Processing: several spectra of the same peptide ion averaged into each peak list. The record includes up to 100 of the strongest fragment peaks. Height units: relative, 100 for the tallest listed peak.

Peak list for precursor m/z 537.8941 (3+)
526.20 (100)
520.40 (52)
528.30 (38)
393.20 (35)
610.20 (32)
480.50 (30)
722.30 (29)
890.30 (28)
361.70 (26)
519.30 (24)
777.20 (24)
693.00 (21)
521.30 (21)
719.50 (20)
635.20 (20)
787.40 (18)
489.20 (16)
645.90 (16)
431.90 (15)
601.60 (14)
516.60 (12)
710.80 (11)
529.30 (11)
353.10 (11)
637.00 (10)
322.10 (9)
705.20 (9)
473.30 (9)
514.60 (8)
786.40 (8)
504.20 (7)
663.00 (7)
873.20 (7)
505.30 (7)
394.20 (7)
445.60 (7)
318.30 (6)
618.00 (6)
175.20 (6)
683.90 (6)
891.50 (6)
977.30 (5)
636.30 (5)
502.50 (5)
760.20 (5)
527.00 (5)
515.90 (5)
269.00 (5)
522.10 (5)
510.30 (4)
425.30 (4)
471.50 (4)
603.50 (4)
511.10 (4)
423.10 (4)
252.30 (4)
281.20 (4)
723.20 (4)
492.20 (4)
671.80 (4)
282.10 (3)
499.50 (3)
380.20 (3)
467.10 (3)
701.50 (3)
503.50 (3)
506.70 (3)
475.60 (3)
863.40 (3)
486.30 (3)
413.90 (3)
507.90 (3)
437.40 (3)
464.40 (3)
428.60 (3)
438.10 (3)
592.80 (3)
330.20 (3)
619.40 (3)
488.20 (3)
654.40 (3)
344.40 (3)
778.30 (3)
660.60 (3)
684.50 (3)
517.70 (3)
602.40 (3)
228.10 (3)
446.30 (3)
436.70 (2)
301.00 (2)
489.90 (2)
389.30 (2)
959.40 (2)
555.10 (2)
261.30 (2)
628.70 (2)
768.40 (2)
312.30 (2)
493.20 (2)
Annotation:
mz,ion
175.20,y1
322.10,y2
353.10,y5++
393.20,b3
394.20,b3 isotope
610.20,y9++
637.00,b10-H2O++
645.90,b10++
705.20,y5
719.50,b11++
Peptide call: DYNQISWMHDM(+15.99)R
Certainty: 0.95
Chemical formula: C68H98N20O22S2
Calculated mass: 1610.6606 Da
Explained intensity: 16%
Cleavages seen: 4 of 11
Organism: Schizosaccharomyces pombe
Order taken from the database: D1-N3, Q4-W7, M8-D10

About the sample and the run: Sample from Schizosaccharomyces pombe. The spectra were recorded with CID fragmentation. Expect fragment mass errors of up to 0.5 m/z.